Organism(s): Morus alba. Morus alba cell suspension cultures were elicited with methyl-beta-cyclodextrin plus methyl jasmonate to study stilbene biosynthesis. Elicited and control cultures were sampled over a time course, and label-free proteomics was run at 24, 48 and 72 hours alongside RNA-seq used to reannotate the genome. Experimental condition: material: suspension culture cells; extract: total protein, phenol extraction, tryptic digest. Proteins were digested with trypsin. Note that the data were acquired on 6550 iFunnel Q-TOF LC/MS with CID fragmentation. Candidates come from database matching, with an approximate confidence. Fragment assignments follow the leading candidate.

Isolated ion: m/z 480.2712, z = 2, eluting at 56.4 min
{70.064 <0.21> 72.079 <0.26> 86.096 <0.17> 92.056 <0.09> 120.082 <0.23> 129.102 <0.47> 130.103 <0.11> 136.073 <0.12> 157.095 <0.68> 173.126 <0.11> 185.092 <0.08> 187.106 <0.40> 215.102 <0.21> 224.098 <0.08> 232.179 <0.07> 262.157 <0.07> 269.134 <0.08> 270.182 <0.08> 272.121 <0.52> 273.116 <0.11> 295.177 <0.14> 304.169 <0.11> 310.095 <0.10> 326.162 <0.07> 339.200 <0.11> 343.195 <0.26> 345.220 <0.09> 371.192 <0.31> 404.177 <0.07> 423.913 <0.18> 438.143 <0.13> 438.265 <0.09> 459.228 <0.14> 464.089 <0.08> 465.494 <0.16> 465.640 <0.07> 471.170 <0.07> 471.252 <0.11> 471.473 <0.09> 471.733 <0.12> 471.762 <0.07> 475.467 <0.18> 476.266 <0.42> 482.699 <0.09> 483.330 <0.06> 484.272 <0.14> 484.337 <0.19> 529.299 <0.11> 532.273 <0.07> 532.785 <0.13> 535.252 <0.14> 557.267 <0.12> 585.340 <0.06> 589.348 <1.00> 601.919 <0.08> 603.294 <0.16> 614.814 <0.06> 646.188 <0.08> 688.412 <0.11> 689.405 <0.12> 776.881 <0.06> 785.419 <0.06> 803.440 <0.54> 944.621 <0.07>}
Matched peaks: 345.220 y3, 476.266 y4, 589.348 y5, 295.177 y5²⁺, 688.412 y6, 803.440 y7, 157.095 b2, 272.121 b3, 371.192 b4, 484.272 b5, 785.419 b8, 129.102 a2, 343.195 a4, 471.762 p-NH3²⁺, 187.106 internal-VD-CO, 215.102 internal-VD, 459.228 internal-DVIM, 72.079 imm V, 86.096 imm L/I, 130.103 a2 iso1
Assignment: GVDVIMAVR
Probability correct: 99%
Chemical formula: C41H74N12O12S
Calculated mass: 958.5270 Da
Bonds covered: 6 of 8
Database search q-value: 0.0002
Protein match: Short-chain dehydrogenase TIC 32 (L484_024263, W9QPK6)
Protein positions: 53-61
Measured neutral mass: 958.528 Da
Order not shown by the fragments: G1-V2, A7-V8